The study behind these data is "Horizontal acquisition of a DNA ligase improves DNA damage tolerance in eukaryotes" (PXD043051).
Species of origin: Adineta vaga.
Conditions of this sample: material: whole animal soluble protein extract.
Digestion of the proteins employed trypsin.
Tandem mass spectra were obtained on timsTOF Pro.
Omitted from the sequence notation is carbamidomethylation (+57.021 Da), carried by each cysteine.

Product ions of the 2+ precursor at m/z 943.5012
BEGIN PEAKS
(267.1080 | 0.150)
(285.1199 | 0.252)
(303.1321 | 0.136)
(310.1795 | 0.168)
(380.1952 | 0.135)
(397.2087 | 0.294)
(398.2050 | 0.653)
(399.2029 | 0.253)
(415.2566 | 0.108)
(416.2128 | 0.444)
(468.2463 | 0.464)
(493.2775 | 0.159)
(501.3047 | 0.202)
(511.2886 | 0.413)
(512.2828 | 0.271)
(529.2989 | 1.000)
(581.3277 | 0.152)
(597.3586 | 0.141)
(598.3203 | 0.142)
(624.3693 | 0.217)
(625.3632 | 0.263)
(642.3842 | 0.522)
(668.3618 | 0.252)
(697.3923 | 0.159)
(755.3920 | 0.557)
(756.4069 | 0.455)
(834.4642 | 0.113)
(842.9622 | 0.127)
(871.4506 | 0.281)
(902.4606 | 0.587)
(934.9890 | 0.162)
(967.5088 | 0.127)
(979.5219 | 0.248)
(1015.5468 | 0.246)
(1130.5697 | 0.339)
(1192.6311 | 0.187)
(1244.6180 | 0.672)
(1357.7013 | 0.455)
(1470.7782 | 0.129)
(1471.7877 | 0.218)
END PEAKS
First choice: NSTLLLNDLFSSIASYK [secure]
Chemical formula: C85H136N20O28 | Calculated monoisotopic mass: 1884.9833 Da | Error: +2.4 ppm | Share of listed intensity explained: 80% | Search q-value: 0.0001 | Precursor neutral mass: 1884.988 Da | Residues whose order the peaks leave open: N1-S2, Y16-K17
Matched peaks:
285.1199: b3-H2O
303.1321: b3
310.1795: y2
397.2087: y3
398.2050: b4-H2O
415.2566: internal STLL
416.2128: b4
468.2463: y4
501.3047: a5
511.2886: b5-H2O
529.2989: b5
581.3277: y5
624.3693: b6-H2O
625.3632: b6-NH3
642.3842: b6
668.3618: y6
755.3920: y7
842.9622: y15 2+
871.4506: b8
902.4606: y8
934.9890: p-NH3 2+
967.5088: b9-NH3
1015.5468: y9
1130.5697: y10
1244.6180: y11
1357.7013: y12
1470.7782: y13
1471.7877: b14-H2O